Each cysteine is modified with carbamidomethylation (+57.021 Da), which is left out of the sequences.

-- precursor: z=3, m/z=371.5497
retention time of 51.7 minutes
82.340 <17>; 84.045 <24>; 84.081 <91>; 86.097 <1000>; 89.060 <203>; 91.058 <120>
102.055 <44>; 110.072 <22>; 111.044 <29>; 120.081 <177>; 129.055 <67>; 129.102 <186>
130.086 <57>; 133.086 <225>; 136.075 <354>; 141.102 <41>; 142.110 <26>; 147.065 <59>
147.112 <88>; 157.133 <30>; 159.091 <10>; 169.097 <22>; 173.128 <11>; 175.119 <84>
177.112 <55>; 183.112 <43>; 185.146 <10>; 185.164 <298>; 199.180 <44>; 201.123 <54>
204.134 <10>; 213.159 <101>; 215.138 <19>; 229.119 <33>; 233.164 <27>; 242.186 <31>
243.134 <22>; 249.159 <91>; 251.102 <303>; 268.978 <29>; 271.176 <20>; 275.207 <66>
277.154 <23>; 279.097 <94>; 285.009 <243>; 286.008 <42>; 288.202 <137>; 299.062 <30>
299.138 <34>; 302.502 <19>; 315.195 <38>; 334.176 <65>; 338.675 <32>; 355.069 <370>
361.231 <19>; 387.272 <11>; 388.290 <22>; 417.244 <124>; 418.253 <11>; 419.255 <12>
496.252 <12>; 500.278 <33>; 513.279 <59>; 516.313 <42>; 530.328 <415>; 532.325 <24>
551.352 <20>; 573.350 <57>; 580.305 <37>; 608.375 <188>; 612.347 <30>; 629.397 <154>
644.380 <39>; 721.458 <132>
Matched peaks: imm(K-17) at 84.08; imm(L/I) at 86.10; y1-18 at 129.10; y1-17 at 130.09; imm(Y) at 136.08; y1 at 147.11; a2 at 201.12; b2 at 229.12; y2 at 275.21; internal-YLG at 334.18; y6^2 at 361.23; y3 at 388.29; y8^2 at 500.28; y4 at 551.35; y5 at 608.38; y6 at 721.46
Best hit: IDYLGYIKK, low, 50% or LDYLGYIKK, low, 50%
Mass alone cannot separate the I and L versions.

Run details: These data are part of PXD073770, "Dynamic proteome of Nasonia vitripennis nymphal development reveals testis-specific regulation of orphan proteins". Sampled organism(s): Nasonia vitripennis. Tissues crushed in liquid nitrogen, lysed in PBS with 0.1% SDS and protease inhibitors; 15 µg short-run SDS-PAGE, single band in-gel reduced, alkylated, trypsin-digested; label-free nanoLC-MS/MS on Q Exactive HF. The digestion used trypsin. Acquisition instrument: Q Exactive HF.